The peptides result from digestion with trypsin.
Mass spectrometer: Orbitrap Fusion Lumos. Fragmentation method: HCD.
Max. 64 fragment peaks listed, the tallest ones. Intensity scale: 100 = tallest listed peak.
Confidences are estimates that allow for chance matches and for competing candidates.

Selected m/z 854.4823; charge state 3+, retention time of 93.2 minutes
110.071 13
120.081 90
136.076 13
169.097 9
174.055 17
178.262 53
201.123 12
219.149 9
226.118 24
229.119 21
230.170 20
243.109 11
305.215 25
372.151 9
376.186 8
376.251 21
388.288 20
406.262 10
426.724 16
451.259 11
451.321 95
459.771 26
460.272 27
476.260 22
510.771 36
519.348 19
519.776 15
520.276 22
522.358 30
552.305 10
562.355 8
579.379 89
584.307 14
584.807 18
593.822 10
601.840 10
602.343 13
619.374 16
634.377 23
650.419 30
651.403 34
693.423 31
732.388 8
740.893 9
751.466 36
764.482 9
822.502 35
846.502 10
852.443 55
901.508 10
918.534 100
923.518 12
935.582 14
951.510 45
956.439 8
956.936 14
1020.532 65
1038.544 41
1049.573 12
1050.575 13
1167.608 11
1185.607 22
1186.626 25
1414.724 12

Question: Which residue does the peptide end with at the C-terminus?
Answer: It is lysine (K).

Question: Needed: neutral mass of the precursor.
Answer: That works out to 2560.425 Da: (m/z − 1.00728) × 3.

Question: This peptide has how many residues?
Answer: Residues: 18.

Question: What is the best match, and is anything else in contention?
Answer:
* AK(+304.21)DINQEVYNFLATAGAK(+304.21), 99%

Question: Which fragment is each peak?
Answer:
Imm-F	120.08
Imm-Y	136.08
tag ion	305.22
int(NQE)	372.15
y1	451.32
y2	522.36
b7(2+)	552.31
y3-NH3	562.36
y3	579.38
b8(2+)	601.84
b3-NH3	602.34
b3	619.37
y4	650.42
y5	751.47
y6	822.50
b5	846.50
y7	935.58
b16(2+)	1020.53

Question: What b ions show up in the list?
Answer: b3, b5, b7, b8 and b16.

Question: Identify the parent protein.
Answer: Aconitate hydratase, mitochondrial (Aco2, Q99KI0), residues 143 to 160.

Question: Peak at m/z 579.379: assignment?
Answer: It is y3 at m/z 579.379: the last 3 residues (GAK), charge 1+.

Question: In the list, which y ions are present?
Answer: y1, y2, y3, y4, y5, y6 and y7.